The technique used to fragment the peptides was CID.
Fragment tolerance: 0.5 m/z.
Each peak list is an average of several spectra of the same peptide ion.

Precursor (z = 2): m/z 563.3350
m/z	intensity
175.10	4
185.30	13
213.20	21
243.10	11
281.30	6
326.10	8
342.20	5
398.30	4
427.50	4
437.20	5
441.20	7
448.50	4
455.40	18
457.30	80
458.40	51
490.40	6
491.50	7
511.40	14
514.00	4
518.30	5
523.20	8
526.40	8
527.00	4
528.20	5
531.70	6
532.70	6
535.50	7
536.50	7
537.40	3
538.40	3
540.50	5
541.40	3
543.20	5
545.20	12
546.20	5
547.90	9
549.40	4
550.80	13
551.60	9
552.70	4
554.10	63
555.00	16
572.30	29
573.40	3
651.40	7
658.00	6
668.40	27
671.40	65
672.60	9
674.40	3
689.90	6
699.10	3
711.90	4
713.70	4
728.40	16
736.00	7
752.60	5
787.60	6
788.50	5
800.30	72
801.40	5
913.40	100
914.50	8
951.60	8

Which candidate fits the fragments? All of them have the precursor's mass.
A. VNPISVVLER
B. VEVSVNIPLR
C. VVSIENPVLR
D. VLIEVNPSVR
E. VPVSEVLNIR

Select D (VLIEVNPSVR).

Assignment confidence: 99%
Peak identities:
  175.10 y1
  185.30 a2
  213.20 b2
  326.10 b3
  437.20 b4-H2O
  441.20 y4-NH3
  455.40 b4
  457.30 y8²⁺
  526.40 a5
  554.10 parent-H2O²⁺
  572.30 y5
  573.40 y5 iso1
  651.40 b6-NH3
  668.40 b6
  671.40 y6
  672.60 y6 iso1
  800.30 y7
  801.40 y7 iso1
  913.40 y8
  914.50 y8 iso1
  951.60 b9